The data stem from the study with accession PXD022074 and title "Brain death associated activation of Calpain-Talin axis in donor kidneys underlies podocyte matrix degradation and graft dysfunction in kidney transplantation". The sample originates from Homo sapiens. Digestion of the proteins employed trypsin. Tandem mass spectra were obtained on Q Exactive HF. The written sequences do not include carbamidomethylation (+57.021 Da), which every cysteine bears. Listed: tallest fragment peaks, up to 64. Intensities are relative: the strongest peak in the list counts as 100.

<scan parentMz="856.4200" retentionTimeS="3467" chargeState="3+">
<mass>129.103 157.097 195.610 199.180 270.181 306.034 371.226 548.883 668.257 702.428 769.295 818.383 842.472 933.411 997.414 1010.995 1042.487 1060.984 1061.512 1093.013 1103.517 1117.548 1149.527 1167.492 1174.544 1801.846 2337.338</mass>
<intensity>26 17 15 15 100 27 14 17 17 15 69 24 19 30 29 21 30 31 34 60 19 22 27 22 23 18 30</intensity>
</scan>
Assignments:
* 668.257 = y5
* 769.295 = y6
* 997.414 = y8
* 1167.492 = y10
* 1042.487 = y19^2
* 1093.013 = y20^2
* 1149.527 = y21^2
* 157.097 = b2
* 270.181 = b3
* 842.472 = b8
* 818.383 = y7-64
* 933.411 = y8-64
* 1103.517 = y10-64
* 1117.548 = y21-64^2
* 129.103 = a2
Rank 1: GVILTSDRPGVFSAGLDLTEM(ox)CGR (0.90)
Chemical formula: C108H179N31O37S2; Precursor mass error: -5.4 ppm; Share of listed intensity explained: 66%; Bond coverage: 9 of 23; Order taken from the database: G1-V2, S6-R8, P9-A14, G15-L16, D17-L18, E20-R24